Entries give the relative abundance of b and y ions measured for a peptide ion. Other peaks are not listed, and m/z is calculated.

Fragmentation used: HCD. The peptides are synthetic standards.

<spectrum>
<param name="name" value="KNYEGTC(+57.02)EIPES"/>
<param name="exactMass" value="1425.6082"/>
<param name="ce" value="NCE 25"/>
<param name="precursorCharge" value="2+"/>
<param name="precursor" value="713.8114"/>
<masses>332.1452 1095.4775 982.3935 491.7004 235.0925 445.2293 535.2511 596.7688 693.3203 853.3509 548.2424</masses>
<heights>100.00 71.00 9.00 3.00 2.00 2.00 2.00 2.00 2.00 2.00 1.00</heights>
<label>"y3" "b9" "b8" "b8 2+" "y2" "y4" "b4" "b10 2+" "b6" "b7" "b9 2+"</label>
</spectrum>

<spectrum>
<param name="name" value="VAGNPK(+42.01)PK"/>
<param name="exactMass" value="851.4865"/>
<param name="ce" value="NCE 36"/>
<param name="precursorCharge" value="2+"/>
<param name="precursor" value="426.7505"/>
<masses>414.2711 244.1656 171.1128 511.3239 147.1128 753.4254 682.3882 228.1343 256.1656 439.2299 342.1772 625.3668</masses>
<heights>100.00 48.00 45.00 38.99 25.00 22.00 16.00 10.00 10.00 7.00 4.00 2.00</heights>
<label>"y3" "y2" "b2" "y4" "y1" "y7" "y6" "b3" "y4 2+" "b5" "b4" "y5"</label>
</spectrum>

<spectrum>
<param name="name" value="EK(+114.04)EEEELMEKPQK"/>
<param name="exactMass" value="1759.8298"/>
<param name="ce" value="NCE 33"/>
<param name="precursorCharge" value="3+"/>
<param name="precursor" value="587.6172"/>
<masses>372.2242 760.4022 629.3617 500.3191 873.4863 695.3320 888.3582 380.7047 147.1128 437.2468 630.8107 1002.5289 759.3156 1001.4422 275.1714 501.7681 1131.5714 566.2894 501.2303 630.2729</masses>
<heights>100.00 99.02 71.00 38.99 37.99 23.00 22.00 21.00 20.00 18.99 12.00 10.00 8.00 8.00 7.00 6.00 6.00 5.00 4.00 4.00</heights>
<label>"y3" "y6" "y5" "y4" "y7" "y11 2+" "b6" "y6 2+" "y1" "y7 2+" "y10 2+" "y8" "b5" "b7" "y2" "y8 2+" "y9" "y9 2+" "b3" "b4"</label>
</spectrum>